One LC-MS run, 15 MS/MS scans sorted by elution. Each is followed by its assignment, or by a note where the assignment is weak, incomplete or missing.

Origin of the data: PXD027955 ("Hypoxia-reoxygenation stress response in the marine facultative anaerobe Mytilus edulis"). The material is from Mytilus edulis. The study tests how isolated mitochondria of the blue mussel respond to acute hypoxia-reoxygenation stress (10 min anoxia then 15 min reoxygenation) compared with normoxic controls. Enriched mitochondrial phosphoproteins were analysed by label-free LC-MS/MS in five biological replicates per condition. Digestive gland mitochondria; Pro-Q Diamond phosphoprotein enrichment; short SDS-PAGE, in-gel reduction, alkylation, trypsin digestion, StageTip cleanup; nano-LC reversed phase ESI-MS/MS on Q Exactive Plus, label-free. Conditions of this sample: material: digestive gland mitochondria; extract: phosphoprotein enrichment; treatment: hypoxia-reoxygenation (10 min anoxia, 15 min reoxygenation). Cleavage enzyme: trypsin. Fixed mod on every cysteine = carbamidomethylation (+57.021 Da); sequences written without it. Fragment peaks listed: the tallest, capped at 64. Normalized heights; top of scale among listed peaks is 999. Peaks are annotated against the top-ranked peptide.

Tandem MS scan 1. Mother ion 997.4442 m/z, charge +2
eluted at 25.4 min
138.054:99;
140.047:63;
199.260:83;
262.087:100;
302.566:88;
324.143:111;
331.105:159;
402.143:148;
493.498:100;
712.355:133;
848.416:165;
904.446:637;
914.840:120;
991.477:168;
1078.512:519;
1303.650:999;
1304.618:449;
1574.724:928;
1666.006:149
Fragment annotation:
- 904.446: y9
- 991.477: y10
- 1078.512: y11
- 1574.724: y16
- 262.087: b2
- 331.105: b3-18
- 402.143: b4-18
Assignment: TCSAPSSPQSSPSSTASAQR, probability 90%
From protein: RAP1GAP (MEDL_15639, A0A8S3QZB5)
Protein positions: 590-609
Taxon: Mytilus edulis
Precursor neutral mass: 1992.874 Da

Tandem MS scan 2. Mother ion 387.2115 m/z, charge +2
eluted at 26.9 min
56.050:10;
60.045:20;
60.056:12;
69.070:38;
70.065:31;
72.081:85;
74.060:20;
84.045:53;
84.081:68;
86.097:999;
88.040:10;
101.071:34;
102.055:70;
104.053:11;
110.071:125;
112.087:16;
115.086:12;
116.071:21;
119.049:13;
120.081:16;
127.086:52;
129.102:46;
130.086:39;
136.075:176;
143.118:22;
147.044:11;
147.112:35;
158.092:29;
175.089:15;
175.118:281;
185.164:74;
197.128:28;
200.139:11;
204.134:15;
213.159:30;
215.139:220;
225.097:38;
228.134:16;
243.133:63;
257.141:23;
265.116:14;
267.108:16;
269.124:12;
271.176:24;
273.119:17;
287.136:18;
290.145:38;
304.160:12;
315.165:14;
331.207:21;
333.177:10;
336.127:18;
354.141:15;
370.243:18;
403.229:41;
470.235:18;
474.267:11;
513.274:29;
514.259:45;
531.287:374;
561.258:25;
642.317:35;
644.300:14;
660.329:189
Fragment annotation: no assignments
Assignment: not identified
Precursor neutral mass: 772.408 Da

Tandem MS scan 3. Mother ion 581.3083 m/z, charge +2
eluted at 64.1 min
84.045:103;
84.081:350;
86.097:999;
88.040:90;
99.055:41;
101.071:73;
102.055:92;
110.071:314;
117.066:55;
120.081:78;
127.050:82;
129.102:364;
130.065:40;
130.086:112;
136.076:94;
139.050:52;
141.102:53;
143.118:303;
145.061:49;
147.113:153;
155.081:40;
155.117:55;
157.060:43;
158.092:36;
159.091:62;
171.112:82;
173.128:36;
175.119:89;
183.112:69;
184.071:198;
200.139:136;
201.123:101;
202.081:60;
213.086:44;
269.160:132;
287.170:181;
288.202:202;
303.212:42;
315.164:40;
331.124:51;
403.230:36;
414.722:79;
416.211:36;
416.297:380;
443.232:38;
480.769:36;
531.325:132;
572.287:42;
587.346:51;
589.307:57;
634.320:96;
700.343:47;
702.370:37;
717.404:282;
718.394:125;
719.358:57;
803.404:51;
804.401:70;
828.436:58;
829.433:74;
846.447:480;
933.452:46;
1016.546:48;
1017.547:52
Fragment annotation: no assignments
Assignment: unassigned
Precursor neutral mass: 1160.602 Da
Part of the spectrum fits: GSGIEWDLRK, charge 2, m/z 580.81; its peaks: b2 145.061, y1 147.113, b3 202.081, y2 303.212, b4 315.164, y3 416.297, y4 531.325, y5 717.404, y6 846.447, y8 1016.546

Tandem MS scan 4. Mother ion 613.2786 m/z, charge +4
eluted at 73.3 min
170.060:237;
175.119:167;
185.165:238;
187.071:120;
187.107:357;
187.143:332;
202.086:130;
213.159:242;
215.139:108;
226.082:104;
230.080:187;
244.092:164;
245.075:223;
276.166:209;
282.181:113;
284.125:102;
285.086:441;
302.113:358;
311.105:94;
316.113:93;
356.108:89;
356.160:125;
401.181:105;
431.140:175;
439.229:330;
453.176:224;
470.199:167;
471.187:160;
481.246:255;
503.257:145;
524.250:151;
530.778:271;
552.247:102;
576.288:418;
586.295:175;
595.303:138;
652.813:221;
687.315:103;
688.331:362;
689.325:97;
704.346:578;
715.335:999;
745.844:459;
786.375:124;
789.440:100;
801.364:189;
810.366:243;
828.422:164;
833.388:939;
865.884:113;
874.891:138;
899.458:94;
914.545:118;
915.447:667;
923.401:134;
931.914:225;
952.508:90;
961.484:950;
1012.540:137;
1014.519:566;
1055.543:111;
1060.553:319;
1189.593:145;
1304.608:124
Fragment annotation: no assignments
Assignment: unidentified
Precursor neutral mass: 2449.085 Da

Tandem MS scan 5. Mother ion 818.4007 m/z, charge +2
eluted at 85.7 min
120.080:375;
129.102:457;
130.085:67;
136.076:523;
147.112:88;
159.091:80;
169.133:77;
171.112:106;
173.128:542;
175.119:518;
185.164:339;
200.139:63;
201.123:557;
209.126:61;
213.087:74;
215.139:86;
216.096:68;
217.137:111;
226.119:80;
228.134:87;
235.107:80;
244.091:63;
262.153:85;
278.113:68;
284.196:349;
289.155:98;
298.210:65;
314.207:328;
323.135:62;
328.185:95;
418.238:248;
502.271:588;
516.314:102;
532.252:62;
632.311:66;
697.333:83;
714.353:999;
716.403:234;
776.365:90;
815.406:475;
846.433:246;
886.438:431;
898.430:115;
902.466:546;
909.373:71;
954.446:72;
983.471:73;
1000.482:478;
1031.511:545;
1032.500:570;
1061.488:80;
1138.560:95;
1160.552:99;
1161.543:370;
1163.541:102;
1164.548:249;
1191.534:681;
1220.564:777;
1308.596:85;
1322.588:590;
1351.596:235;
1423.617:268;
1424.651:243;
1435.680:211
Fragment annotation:
- 175.119: y1
- 502.271: y4
- 714.353: y6
- 815.406: y7
- 886.438: y8
- 1000.482: y9
- 1163.541: y10
- 1220.564: y11
- 1351.596: y12
- 171.112: b2
- 284.196: b3
- 697.333: y6-17
- 136.076: imm. Y
- 1164.548: y10+i
Assignment: IGIMGYNATPDNVNR isolated at M+1, probability 90%
Precursor neutral mass: 1634.787 Da (M+1 peak)

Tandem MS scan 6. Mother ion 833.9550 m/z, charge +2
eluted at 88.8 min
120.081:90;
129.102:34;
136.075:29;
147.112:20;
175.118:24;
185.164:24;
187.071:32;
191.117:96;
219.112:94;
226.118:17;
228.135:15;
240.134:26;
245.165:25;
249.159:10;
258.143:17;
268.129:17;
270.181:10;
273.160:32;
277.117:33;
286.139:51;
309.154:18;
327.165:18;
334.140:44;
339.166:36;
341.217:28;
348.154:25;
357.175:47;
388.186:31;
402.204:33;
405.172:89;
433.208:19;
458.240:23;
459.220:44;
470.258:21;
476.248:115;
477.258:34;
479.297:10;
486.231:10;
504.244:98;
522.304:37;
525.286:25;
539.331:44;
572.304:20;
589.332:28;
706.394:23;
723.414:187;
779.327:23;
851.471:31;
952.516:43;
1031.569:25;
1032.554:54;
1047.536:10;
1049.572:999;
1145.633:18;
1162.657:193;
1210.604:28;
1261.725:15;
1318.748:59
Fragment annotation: no assignments
Assignment: unassigned
Precursor neutral mass: 1665.895 Da

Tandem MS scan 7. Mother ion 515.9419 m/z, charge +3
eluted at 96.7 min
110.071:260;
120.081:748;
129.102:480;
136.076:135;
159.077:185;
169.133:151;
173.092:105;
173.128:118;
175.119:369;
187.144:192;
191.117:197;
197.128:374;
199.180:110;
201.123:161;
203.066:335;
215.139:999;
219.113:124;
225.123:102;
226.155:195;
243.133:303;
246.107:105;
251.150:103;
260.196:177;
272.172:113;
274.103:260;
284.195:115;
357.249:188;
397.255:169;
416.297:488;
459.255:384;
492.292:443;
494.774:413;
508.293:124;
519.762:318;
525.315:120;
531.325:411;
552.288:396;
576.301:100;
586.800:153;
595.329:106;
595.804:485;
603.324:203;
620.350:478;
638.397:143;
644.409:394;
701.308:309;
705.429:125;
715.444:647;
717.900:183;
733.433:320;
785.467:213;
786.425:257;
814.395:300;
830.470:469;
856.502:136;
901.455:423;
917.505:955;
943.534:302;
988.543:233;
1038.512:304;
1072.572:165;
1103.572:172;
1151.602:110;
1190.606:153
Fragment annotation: no assignments
Assignment: no reliable match
Precursor neutral mass: 1544.804 Da
Part of the spectrum fits: LGLLLHDCLQIPR, charge 3, m/z 516.63; its peaks: y1 175.119, y2 272.172, b3 284.195, y6 786.425, y7 901.455, y8 1038.512, y9 1151.602

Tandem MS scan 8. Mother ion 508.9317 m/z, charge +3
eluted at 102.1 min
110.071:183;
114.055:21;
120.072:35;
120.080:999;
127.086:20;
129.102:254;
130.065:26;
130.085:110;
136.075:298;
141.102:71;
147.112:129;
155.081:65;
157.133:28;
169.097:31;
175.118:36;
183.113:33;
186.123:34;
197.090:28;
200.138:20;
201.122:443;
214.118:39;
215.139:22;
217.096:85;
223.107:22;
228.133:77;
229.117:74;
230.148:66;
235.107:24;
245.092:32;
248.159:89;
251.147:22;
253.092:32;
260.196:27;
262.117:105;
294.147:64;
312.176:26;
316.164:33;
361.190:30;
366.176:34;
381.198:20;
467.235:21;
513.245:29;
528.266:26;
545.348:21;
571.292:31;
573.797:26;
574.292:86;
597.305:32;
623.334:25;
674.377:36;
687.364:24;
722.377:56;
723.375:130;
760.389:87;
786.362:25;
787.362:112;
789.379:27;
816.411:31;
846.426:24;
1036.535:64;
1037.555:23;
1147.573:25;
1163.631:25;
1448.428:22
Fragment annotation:
- 147.112: y1
- 248.159: y2
- 623.334: y5
- 312.176: y5(2+)
- 760.389: y6
- 1036.535: y8
- 262.117: b2
- 361.190: b3
- 129.102: y1-18
- 130.085: y1-17
- 230.148: y2-18
- 1147.573: y9-17
- 573.797: y9-18(2+)
- 574.292: y9-17(2+)
- 245.092: b2-17
- 186.123: int NV-28
- 200.138: int VQ-28
- 214.118: int NV
- 215.139: int IT
- 228.133: int VQ
- 251.147: int LH
- 253.092: int HD
- 366.176: int LHD
- 513.245: int LHDF
- 110.071: imm. H
- 120.080: imm. F
- 136.075: imm. Y
Assignment: FNVQYLHDFITK, probability 90%
Precursor neutral mass: 1523.773 Da

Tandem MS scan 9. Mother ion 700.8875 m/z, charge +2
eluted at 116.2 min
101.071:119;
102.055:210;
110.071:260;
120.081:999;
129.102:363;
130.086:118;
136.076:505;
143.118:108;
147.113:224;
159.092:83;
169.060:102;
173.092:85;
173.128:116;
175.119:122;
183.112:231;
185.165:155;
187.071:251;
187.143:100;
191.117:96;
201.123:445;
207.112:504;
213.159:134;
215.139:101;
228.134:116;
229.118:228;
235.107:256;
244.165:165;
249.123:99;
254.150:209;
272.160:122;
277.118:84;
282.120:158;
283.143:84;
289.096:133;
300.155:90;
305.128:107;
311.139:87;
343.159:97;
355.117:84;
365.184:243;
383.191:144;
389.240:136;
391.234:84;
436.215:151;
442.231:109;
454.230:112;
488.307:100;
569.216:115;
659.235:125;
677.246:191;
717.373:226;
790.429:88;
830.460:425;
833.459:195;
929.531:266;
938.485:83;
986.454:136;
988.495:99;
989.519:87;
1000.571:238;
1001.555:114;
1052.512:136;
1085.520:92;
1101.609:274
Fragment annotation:
- 147.113: y1
- 389.240: y3
- 488.307: y4
- 830.460: y7
- 929.531: y8
- 129.102: y1-18
- 130.086: y1-17
- 454.230: b5-18
- 102.055: imm. E
Assignment: SVSTPVNIDVLEK, probability 75%
Precursor neutral mass: 1399.760 Da

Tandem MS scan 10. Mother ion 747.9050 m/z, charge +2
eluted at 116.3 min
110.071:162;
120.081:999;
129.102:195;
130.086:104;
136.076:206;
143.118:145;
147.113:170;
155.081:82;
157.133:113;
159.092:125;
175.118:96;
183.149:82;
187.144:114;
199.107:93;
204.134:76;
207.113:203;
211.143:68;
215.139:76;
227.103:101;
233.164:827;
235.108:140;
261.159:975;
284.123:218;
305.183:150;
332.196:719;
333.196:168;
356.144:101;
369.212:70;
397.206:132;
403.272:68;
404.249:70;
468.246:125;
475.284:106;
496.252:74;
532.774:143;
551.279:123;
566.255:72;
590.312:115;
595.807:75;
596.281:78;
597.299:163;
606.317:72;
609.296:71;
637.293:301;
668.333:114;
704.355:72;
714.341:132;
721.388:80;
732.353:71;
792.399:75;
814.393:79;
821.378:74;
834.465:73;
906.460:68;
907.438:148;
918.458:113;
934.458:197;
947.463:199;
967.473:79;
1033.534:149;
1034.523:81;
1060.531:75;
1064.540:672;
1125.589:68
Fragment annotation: no assignments
Assignment: unidentified
Precursor neutral mass: 1493.795 Da

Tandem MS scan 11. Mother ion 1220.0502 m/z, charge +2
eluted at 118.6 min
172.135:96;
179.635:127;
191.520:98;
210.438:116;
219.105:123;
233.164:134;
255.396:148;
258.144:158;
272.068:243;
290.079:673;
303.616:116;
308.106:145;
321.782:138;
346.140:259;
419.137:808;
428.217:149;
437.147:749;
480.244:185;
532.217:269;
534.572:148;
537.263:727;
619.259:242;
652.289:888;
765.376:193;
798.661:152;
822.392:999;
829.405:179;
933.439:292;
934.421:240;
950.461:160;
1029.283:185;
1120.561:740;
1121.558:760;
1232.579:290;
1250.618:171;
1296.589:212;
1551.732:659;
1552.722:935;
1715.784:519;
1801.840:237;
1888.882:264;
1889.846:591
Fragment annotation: no assignments
Assignment: not identified
Precursor neutral mass: 2438.086 Da
Part of the spectrum fits: ECFLSSYSTNEGLQGLDGGFEK, charge 2, m/z 1219.54; its peaks: b2 290.079, b3 437.147, y4 480.244, y5 537.263, y6 652.289, y7 765.376, y9 950.461, y11 1120.561, y15 1551.732

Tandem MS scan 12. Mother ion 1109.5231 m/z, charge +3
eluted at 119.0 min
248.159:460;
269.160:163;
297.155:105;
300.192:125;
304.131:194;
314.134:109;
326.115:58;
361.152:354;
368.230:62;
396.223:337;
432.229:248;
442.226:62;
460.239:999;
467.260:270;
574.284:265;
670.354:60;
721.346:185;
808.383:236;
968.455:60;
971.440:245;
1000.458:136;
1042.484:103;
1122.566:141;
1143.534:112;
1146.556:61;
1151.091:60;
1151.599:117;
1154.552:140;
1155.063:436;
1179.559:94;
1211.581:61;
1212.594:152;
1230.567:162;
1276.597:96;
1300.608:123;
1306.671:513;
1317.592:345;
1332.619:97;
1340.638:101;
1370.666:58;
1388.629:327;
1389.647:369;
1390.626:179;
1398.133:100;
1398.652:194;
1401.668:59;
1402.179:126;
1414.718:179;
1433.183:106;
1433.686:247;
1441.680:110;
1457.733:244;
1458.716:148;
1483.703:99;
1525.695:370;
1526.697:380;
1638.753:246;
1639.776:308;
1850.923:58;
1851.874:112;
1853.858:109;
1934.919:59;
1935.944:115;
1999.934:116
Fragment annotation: no assignments
Assignment: no reliable match
Precursor neutral mass: 3325.547 Da

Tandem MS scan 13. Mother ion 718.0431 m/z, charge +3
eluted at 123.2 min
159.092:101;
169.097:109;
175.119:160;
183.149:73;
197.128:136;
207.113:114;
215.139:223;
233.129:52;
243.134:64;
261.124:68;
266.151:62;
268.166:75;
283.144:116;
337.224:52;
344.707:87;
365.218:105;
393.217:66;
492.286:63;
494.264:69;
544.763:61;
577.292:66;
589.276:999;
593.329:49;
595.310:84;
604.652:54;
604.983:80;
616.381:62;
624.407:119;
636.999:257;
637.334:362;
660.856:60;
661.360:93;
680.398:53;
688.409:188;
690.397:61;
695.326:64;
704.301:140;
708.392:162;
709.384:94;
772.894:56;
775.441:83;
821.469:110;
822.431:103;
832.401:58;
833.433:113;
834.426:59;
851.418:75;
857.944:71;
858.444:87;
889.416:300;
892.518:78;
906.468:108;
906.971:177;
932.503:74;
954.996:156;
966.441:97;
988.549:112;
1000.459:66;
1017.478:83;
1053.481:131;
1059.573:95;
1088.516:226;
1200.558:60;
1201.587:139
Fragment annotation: no assignments
Assignment: not identified
Precursor neutral mass: 2151.107 Da

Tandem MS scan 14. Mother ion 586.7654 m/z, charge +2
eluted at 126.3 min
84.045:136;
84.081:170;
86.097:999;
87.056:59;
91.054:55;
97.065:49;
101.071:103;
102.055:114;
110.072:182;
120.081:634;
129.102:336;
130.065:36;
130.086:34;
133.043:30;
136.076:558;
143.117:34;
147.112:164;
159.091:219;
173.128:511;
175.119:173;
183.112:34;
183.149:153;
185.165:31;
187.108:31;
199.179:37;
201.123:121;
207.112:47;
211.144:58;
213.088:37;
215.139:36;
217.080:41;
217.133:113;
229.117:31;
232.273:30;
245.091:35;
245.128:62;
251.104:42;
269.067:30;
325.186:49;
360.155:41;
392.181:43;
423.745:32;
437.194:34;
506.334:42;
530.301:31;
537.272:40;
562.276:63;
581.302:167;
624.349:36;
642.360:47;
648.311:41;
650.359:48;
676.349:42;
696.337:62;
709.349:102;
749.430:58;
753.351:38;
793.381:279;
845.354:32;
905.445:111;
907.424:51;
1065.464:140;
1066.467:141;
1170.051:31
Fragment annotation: no assignments
Assignment: unidentified
Precursor neutral mass: 1171.516 Da

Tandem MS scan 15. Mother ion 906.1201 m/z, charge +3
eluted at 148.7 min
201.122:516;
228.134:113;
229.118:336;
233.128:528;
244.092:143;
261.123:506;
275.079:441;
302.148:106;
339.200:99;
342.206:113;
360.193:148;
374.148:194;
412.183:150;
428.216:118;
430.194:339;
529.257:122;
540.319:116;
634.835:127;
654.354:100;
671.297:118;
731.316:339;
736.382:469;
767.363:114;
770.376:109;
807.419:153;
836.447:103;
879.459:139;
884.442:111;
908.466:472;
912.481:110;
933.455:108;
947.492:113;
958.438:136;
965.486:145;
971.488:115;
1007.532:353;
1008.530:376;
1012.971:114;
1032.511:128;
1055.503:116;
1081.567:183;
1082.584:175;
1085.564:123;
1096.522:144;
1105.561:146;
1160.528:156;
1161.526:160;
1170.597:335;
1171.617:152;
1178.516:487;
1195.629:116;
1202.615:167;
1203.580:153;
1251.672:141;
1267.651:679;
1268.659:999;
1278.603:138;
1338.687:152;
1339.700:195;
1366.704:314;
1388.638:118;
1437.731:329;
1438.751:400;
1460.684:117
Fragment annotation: no assignments
Assignment: unknown
Precursor neutral mass: 2715.338 Da